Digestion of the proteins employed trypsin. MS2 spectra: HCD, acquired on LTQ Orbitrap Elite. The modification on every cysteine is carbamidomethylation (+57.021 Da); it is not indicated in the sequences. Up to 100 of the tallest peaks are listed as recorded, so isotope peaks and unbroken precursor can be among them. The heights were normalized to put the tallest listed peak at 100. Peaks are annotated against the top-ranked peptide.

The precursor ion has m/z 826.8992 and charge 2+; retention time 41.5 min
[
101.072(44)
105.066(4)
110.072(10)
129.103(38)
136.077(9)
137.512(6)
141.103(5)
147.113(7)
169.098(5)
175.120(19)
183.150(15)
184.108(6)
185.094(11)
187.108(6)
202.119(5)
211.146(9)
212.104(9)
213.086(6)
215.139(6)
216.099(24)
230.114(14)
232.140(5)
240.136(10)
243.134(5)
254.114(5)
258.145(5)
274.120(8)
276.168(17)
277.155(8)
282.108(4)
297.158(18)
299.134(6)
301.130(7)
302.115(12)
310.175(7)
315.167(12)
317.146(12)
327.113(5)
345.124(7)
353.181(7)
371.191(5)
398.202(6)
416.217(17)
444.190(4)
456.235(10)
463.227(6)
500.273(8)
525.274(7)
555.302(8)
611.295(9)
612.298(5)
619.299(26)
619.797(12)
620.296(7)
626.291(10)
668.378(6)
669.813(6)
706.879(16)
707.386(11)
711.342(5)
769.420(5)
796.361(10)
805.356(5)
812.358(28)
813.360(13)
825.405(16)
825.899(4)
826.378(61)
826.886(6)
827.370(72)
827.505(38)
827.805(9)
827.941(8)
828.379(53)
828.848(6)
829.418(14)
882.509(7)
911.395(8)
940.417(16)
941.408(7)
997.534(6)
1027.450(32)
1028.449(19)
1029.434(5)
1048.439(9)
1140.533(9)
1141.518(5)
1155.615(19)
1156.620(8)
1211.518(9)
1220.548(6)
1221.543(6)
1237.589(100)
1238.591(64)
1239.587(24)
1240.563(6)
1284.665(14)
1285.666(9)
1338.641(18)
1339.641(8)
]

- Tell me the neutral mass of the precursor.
  1651.784 Da, which is the difference m/z − 1.00728 multiplied by 2.

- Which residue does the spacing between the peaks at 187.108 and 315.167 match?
  The gap amounts to 128.059; the matching residue is glutamine (Q) at residue mass 128.059.

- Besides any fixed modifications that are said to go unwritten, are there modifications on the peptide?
  No reportable modification.

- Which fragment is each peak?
  175.120 is y1, 463.227 is y4, 626.291 is y5, 812.358 is y7, 940.417 is y8, 1027.450 is y9, 1140.533 is y10, 1237.589 is y11, 619.299 is y11²⁺, 1338.641 is y12, 669.813 is y12²⁺, 187.108 is b2, 315.167 is b3, 416.217 is b4, 1220.548 is y11-NH3, 169.098 is b2-H2O, 297.158 is b3-H2O, 398.202 is b4-H2O, 299.134 is internal SQT-H2O, 317.146 is internal SQT, 612.298 is internal PLSQGE, 101.072 is Imm-Q, 136.077 is Imm-Y, 619.797 is y11²⁺ M+1, 620.296 is y11²⁺ M+2, 813.360 is y7 M+1, 1028.449 is y9 M+1, 1221.543 is y11-NH3 M+1, 1238.591 is y11 M+1, 1239.587 is y11 M+2, 1339.641 is y12 M+1

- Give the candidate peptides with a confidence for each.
    VSQTPLSQGEYNSSR	0.99